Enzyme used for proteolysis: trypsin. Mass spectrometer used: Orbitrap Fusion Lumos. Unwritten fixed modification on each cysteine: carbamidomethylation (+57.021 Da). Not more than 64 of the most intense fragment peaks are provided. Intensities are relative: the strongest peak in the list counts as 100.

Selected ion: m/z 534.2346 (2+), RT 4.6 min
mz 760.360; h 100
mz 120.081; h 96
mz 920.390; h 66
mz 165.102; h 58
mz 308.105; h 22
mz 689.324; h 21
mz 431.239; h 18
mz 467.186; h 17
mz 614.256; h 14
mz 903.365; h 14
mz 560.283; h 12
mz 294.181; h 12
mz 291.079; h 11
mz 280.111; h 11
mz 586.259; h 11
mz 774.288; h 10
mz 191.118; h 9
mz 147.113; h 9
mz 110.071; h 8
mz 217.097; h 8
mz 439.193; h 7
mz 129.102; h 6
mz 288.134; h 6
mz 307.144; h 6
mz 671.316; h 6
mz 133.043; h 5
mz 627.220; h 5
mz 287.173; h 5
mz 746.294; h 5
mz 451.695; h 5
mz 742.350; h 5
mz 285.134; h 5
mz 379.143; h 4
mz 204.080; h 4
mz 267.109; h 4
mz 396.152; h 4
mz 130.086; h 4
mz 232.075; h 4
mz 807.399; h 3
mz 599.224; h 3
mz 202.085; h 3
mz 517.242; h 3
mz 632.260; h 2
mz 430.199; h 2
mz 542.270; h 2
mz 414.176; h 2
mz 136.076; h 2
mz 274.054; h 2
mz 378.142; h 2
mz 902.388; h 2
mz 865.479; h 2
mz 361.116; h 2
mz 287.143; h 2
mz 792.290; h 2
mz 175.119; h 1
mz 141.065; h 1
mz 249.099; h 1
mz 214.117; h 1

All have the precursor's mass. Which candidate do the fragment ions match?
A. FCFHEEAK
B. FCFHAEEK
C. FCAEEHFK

Selected: C, FCAEEHFK.

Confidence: high, 99%
Marked peaks: 147.11 -> y1 | 294.18 -> y2 | 431.24 -> y3 | 560.28 -> y4 | 689.32 -> y5 | 760.36 -> y6 | 920.39 -> y7 | 308.11 -> b2 | 379.14 -> b3 | 774.29 -> b6 | 129.10 -> y1-H2O | 130.09 -> y1-NH3 | 542.27 -> y4-H2O | 671.32 -> y5-H2O | 742.35 -> y6-H2O | 902.39 -> y7-H2O | 903.37 -> y7-NH3 | 451.70 -> y7-H2O++ | 280.11 -> a2 | 746.29 -> a6 | 204.08 -> int CA-CO | 232.08 -> int CA | 249.10 -> int EH-H2O | 267.11 -> int EH | 285.13 -> int HF | 361.12 -> int CAE | 378.14 -> int EEH-H2O | 396.15 -> int EEH | 414.18 -> int EHF | 467.19 -> int AEEH | 110.07 -> imm H | 120.08 -> imm F | 133.04 -> imm C(cam)